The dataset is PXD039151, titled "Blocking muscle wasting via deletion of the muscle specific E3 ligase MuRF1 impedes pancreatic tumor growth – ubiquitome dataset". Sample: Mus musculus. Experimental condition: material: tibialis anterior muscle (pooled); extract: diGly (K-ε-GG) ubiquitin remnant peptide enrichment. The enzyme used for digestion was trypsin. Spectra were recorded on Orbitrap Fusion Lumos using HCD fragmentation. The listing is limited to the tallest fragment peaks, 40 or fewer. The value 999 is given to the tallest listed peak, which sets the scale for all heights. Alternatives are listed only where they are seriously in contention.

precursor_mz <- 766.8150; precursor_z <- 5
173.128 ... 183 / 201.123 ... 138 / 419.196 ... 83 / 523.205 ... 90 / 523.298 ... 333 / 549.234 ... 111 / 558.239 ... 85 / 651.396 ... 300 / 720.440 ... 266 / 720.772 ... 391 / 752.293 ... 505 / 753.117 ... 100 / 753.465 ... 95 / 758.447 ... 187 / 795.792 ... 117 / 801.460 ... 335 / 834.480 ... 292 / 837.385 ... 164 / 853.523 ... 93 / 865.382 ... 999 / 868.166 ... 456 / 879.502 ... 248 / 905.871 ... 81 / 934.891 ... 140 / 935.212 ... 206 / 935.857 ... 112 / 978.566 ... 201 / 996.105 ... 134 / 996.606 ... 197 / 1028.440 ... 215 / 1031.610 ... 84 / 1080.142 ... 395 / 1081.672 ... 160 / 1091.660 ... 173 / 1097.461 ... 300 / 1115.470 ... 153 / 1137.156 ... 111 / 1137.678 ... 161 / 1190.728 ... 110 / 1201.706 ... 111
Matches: {"NAAHEDGGIYSLTVENPAGTKTVSVKVLVLDKPGPPR": "90%"}
Modifications: none | Formula: C169H277N47O54 | Theoretical neutral mass: 3829.0374 Da | Mass error: +0.3 ppm | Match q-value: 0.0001
Identified fragments:
m/z 523.298: y5
m/z 651.396: y6
m/z 879.502: y8
m/z 978.566: y9
m/z 1091.660: y10
m/z 1190.728: y11
m/z 996.105: y19^2+
m/z 1031.610: y20^2+
m/z 1080.142: y21^2+
m/z 720.440: y21^3+
m/z 1137.156: y22^2+
m/z 758.447: y22^3+
m/z 1201.706: y23^2+
m/z 801.460: y23^3+
m/z 834.480: y24^3+
m/z 868.166: y25^3+
m/z 905.871: y26^3+
m/z 934.891: y27^3+
m/z 752.293: b8
m/z 865.382: b9
m/z 1028.440: b10
m/z 1115.470: b11
m/z 558.239: b11^2+
m/z 1097.461: b11-H2O
m/z 549.234: b11-H2O^2+
m/z 837.385: a9
m/z 173.128: internal SL-CO
m/z 201.123: internal SL
m/z 720.772: y21^3+ iso1
m/z 996.606: y19^2+ iso1